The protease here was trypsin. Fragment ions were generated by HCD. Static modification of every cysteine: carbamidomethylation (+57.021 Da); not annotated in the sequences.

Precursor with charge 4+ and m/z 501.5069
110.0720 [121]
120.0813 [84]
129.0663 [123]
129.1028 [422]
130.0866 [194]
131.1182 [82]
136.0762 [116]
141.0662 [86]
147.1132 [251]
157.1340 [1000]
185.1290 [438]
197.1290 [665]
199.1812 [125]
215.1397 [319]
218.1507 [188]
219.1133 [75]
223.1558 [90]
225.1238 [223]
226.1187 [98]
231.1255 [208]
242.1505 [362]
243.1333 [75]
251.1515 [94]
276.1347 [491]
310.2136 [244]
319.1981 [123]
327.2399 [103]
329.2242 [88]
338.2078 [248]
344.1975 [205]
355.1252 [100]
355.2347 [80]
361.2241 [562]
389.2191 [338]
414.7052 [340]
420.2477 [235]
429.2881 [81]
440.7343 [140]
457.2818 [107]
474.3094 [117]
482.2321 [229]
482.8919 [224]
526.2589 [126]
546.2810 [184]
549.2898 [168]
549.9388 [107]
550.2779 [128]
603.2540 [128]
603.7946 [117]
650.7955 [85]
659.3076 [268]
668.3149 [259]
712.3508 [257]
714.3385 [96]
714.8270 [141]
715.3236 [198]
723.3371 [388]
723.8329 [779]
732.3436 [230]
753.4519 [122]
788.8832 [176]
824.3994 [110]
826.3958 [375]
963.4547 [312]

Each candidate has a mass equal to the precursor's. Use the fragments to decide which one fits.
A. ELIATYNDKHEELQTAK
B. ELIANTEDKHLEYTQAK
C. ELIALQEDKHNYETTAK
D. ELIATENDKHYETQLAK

Option C, ELIALQEDKHNYETTAK. b and y ions matched to peaks: 8 for A, 7 for B, 18 for C and 7 for D.

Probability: 99%
Ion assignments:
- H immonium, 110.0720
- y_1-18, 129.1028
- y_1-17, 130.0866
- Y immonium, 136.0762
- y_1, 147.1132
- internal IA-28, 157.1340
- internal IA, 185.1290
- a_2, 215.1397
- y_2, 218.1507
- b_2-18, 225.1238
- internal LQ, 242.1505
- b_2, 243.1333
- y_3, 319.1981
- b_3-18, 338.2078
- y_4, 420.2477
- y_8^2+, 482.2321
- y_13^3+, 526.2589
- y_9^2+, 546.2810
- y_5, 549.2898
- y_14^3+, 549.9388
- y_14^3+ isotope, 550.2779
- y_10^2+, 603.7946
- y_11-18^2+, 659.3076
- y_11^2+, 668.3149
- y_6, 712.3508
- y_12-18^2+, 723.3371
- y_12-17^2+, 723.8329
- y_12^2+, 732.3436
- y_13^2+, 788.8832
- y_14^2+, 824.3994
- y_7, 826.3958
- y_8, 963.4547